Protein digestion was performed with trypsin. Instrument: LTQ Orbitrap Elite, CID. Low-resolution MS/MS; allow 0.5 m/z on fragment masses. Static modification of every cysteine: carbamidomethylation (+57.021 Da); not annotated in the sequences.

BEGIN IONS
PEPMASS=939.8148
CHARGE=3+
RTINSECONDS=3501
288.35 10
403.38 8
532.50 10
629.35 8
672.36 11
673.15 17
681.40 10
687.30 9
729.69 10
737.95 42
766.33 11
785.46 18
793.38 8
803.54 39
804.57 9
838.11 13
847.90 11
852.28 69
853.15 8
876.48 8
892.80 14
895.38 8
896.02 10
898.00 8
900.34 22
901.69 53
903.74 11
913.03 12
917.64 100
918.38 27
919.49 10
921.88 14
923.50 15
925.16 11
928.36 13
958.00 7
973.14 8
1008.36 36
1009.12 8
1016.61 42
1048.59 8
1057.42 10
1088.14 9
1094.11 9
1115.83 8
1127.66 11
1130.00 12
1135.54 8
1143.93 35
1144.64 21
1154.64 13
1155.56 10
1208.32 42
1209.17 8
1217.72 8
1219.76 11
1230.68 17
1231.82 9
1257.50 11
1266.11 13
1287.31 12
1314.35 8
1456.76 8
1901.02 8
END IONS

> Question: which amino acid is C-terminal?
R (arginine).

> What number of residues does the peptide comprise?
Number of residues: 26.

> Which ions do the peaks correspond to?
288.35	y2
403.38	y3
532.50	y4
672.36	y12^2 or b13-H2O^2
681.40	b13^2
737.95	b14^2
785.46	y7-H2O or b15-H2O^2
803.54	y7
804.57	y7 iso1
852.28	b16^2
892.80	b17-H2O^2
901.69	b17^2
917.64	y8
1008.36	b19^2
1016.61	y9
1094.11	b21^2
1115.83	y10
1143.93	b22^2
1208.32	b23^2
1219.76	b11
1230.68	y11
1231.82	y11 iso1
1266.11	b24^2
1456.76	y13 or b14-H2O
1901.02	b18

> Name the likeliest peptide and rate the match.
SLGLYGKDQQEAALLDVVNDGVEDLR (prob. 0.99)

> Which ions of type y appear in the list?
y2, y3, y4, y7, y8, y9, y10 and y11.

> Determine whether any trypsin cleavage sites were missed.
Missed cleavage count: 1; located after K7.

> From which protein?
Glutathione S-transferase (A0A8C0NVB3), residues 97 to 122 (other genes whose proteins hold it: 11).

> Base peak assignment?
m/z 917.64: y8, the last 8 residues (NDGVEDLR), charge 1+.